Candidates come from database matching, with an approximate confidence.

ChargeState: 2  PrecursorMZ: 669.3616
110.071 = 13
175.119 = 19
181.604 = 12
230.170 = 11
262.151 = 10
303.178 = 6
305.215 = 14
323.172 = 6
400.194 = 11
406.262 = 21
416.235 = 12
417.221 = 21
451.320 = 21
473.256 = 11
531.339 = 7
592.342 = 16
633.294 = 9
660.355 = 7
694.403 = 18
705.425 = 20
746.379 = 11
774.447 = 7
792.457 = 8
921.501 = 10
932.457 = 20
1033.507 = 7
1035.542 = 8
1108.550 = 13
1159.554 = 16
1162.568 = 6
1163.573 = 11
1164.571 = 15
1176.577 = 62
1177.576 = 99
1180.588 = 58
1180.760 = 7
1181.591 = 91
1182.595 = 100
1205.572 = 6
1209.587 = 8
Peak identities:
- y1 +R, 175.119
- y2 +Q, 303.178
- y3 +N, 417.221
- y5 +SE, 633.294
- y6 +L, 746.379
- y7 +W, 932.457
- b1 +[+304.2071]-T, 406.262
- b2 +W, 592.342
- b3 +L, 705.425
- b4 +S, 792.457
- b5 +E, 921.501
- b6 +N, 1035.542
- y3-NH3, 400.194
- b4-H2O, 774.447
- parent-H2O++, 660.355
- intact tag, 305.215
Proposed sequence: [+304.2071]-TWLSENQR, 99%
Modifications: a TMTpro tag on the N-terminus | Monoisotopic mass: 1336.7060 Da | Precursor mass error: +2.0 ppm | Matched intensity: 25% | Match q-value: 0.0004

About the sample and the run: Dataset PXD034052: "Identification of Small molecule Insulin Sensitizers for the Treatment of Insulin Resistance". The sample under study is from Mus musculus. Conditions of this sample: multiplex: pooled TMTpro-16plex channels of mixed experimental conditions. For digestion, trypsin was used. Fragmentation was carried out by HCD, with Orbitrap Eclipse as the instrument.